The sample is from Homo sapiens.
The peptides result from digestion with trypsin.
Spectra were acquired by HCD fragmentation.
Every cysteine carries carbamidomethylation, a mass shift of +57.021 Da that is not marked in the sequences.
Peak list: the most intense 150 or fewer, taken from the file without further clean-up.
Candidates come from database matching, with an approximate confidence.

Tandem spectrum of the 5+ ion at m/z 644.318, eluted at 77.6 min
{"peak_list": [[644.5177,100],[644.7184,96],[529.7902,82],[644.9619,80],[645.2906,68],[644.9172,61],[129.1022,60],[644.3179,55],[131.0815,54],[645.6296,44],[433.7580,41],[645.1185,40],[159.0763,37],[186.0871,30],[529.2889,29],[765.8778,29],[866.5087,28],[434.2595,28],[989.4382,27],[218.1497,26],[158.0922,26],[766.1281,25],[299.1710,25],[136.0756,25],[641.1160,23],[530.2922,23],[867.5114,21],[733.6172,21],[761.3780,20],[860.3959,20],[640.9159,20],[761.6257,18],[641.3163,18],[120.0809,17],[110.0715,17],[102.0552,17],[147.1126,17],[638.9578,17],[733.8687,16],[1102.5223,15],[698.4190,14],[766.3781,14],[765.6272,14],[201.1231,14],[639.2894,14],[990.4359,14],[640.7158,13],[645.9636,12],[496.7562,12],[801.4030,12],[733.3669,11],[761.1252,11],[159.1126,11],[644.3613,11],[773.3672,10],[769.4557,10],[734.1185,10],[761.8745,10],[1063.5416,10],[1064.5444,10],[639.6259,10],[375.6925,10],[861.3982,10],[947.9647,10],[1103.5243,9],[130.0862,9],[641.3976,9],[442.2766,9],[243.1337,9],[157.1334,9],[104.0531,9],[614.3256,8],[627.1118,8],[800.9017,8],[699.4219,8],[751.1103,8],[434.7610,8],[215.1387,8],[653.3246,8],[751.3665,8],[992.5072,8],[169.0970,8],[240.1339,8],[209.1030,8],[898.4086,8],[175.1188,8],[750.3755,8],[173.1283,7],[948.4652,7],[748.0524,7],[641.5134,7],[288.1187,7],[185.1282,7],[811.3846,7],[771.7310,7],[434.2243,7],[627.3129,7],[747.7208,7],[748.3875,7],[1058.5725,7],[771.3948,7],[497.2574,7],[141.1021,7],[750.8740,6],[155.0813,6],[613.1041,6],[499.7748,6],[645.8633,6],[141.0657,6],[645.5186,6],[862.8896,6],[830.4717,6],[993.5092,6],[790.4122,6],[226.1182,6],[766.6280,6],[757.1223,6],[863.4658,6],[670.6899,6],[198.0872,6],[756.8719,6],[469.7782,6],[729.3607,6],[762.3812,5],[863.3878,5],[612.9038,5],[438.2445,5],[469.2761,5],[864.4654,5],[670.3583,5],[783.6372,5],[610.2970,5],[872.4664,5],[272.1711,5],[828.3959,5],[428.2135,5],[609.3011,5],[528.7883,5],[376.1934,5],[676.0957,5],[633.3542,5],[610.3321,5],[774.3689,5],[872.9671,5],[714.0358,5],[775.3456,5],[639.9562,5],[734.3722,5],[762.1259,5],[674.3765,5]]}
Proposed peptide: SAETEKEMATMKEEFQKTKDELAKSEAK [fairly confident, 90%]
Mods: none | Elemental formula: C135H225N35O51S2 | Calculated monoisotopic mass: 3216.5530 Da | Share of listed intensity explained: 34% | Precursor neutral mass: 3216.554 Da | Order taken from the database: S1-A2, T4-E7, K12-Q16, T18-D20, E21-L22, A23-K24, S25-E26
Fragment matches: E immonium at 102.0552 | M immonium at 104.0531 | F immonium at 120.0809 | y1-H2O at 129.1022 | y1-NH3 at 130.0862 | a2 at 131.0815 | b2-H2O at 141.0657 | y1 at 147.1126 | b2 at 159.0763 | y2-NH3 at 201.1231 | y4-NH3^2 at 209.1030 | y2 at 218.1497 | b3 at 288.1187 | y4 at 434.2243 | y8^2 at 438.2445 | y11^2 at 610.3321 | y6 at 633.3542 | p-H2O^5 at 640.7158 | p-NH3^5 at 640.9159 | p-NH3^5 M+1 at 641.1160 | p-NH3^5 M+2 at 641.3163 | p-NH3^5 M+3 at 641.5134 | p^5 at 644.3179 | p^5 M+1 at 644.5177 | p^5 M+2 at 644.7184 | p^5 M+3 at 644.9172 | y17^3 at 670.3583 | y17^3 M+1 at 670.6899 | y12^2 at 674.3765 | y18^3 at 714.0358 | y19^3 at 747.7208 | y19^3 M+1 at 748.0524 | y19^3 M+2 at 748.3875 | y20^3 at 771.3948 | y20^3 M+1 at 771.7310 | b7 at 775.3456